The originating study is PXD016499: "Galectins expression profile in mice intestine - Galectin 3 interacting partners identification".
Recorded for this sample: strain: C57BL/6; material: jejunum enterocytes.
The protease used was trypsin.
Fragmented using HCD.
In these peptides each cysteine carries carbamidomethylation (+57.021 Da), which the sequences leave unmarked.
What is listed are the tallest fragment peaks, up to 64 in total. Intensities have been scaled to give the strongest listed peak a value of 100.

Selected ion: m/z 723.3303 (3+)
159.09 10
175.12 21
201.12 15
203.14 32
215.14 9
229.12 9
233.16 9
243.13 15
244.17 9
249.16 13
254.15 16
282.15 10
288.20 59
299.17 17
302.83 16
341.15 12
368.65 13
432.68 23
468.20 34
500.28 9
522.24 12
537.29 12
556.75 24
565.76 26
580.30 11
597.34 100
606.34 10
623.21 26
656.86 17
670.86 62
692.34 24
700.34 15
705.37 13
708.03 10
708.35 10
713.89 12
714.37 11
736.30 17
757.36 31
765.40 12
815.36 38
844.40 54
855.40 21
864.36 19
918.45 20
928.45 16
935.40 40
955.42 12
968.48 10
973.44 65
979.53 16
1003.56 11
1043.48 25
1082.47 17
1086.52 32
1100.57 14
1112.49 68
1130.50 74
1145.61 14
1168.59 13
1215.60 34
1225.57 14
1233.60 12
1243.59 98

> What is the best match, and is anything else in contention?
AM(ox)M(ox)QELQAFLESCPPDLR
Match confidence: confident

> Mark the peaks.
y1: 175.12
y2: 288.20
y5++: 299.17
y4: 500.28
y5: 597.34
b5: 623.21
b6: 736.30
y6: 757.36
y7: 844.40
b7: 864.36
b8: 935.40
y8-H2O: 955.42
y8: 973.44
b9: 1082.47
y9: 1086.52
y10: 1233.60